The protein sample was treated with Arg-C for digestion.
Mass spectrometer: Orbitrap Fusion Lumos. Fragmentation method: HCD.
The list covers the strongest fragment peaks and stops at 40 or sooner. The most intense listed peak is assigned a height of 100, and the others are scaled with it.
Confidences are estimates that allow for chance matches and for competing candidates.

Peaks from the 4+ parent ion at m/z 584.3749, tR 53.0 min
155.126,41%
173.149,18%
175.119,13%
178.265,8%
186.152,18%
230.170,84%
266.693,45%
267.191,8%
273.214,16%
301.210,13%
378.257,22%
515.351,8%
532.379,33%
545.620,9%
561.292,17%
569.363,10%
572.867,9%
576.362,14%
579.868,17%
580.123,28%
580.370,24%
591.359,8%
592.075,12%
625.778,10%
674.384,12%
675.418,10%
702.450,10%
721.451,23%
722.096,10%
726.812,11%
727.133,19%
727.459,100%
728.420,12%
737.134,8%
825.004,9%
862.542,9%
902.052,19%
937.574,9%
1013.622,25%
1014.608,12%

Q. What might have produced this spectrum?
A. (+229.16)-AMELLK(+229.16)VSK(+229.16)DK(+229.16)R, probability 0.99

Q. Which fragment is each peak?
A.
* 175.119 = y1
* 230.170 = cleaved tag
* 266.693 = y2++
* 273.214 = a1
* 301.210 = b1
* 515.351 = y2-NH3
* 532.379 = y2
* 561.292 = b3
* 572.867 = b6++
* 579.868 = p-H2O++++
* 580.123 = p-NH3++++
* 580.370 = p-NH3++++ 13C
* 592.075 = y9+++
* 674.384 = b4
* 902.052 = b10++